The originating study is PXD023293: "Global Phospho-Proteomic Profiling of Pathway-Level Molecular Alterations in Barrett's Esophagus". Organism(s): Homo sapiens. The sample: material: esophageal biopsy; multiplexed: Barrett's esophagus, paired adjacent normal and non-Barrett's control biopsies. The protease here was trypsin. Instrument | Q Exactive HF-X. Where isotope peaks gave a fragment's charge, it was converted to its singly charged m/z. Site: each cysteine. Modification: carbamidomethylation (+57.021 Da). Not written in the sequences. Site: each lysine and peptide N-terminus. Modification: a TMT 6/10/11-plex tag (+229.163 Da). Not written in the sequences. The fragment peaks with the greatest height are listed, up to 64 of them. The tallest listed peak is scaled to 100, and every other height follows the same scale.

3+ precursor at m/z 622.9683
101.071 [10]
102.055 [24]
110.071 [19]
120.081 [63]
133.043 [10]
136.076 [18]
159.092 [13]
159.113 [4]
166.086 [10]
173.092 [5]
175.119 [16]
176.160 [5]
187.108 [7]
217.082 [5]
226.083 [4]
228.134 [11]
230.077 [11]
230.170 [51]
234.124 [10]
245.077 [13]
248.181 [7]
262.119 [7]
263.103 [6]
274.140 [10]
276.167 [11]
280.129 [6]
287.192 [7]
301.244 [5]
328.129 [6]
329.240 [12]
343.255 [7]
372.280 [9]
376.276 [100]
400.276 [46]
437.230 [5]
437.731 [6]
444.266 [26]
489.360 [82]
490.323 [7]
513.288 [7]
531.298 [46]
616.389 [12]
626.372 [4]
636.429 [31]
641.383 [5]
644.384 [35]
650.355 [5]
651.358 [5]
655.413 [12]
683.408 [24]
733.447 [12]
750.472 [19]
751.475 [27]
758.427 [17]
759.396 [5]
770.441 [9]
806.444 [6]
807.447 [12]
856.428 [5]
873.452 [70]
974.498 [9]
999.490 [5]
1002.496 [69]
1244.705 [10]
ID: GLPWSCSVEDVQNF (confidence 0.85); something unlisted (confidence 0.15)
Modifications: only the fixed ones
Monoisotopic mass: 1865.8821 Da
Explained intensity: 27%
Bonds covered: 6 of 13
Protein match: Heterogeneous nuclear ribonucleoprotein F (HNRNPF, P52597)
Residues: 17-30
Species: Homo sapiens
Precursor neutral mass: 1865.883 Da
Cleavage: one end was not made by the enzyme
Fragment matches:
F immonium 120.081
whole tag 230.170
b2 400.276
E immonium 102.055
b4 683.408
W immonium 159.092
a4 655.413
y1 166.086
C(cam) immonium 133.043
Q immonium 101.071
a2 372.280
b5 770.441
b1 287.192
y2-18 262.119
y2 280.129
y2-17 263.103
b7-18 999.490